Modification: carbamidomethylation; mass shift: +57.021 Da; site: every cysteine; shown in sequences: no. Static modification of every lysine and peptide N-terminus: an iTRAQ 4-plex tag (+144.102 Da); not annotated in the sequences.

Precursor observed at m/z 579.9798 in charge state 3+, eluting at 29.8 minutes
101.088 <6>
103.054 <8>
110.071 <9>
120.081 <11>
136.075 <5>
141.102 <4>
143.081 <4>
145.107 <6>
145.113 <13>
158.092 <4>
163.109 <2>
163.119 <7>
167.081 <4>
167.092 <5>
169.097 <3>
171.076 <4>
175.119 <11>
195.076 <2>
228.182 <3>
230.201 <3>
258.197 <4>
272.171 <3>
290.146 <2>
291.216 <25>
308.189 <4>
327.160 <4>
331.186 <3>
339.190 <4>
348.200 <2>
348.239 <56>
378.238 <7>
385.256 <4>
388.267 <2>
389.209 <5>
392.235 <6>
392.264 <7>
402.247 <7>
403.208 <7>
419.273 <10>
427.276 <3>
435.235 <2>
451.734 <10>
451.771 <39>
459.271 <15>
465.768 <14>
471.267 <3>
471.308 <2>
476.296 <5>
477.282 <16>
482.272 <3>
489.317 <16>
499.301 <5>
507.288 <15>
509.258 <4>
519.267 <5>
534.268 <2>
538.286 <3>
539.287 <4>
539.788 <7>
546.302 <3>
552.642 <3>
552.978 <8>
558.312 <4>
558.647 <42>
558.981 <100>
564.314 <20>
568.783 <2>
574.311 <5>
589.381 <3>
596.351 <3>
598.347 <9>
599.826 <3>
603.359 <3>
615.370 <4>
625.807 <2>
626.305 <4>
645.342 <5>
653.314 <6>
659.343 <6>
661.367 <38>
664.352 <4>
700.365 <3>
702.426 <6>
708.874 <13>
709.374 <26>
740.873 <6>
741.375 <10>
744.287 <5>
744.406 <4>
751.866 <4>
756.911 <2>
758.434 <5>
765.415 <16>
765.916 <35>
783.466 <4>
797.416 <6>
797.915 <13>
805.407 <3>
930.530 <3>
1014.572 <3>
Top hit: ISNRPAFM[Oxidation]PSEGK (0.50) / LSNRPAFM[Oxidation]PSEGK (0.50)
Ions assigned (best match): 120.081 imm(F); 230.201 a1; 258.197 b1; 291.216 y1; 308.189 b4^2+; 331.186 y5^2+; 348.200 b5-NH3^2+; 348.239 y2; 392.235 b6^2+; 459.271 b3; 465.768 b7^2+; 477.282 y3; 539.287 b8^2+; 546.302 y4-H2O; 558.647 precursor-CH4SO^3+; 564.314 y4; 574.311 precursor-NH3^3+; 598.347 b4-NH3; 615.370 b4; 661.367 y5; 708.874 y12-CH4SO^2+; 740.873 y12^2+; 741.375 y12^2+ isotope; 744.406 y6-CH4SO; 783.466 b6; 930.530 b7

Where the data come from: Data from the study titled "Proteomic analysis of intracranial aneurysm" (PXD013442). The sample is from Homo sapiens. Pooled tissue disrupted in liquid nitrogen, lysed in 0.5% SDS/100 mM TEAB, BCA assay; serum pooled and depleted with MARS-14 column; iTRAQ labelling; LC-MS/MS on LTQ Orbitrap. Sample details: material: brain vessel tissue; groups in itraq mix: control and three intracranial aneurysm subgroups (pooled). Peptides were generated by digestion with trypsin. Acquisition details: instrument LTQ Orbitrap, fragmentation HCD.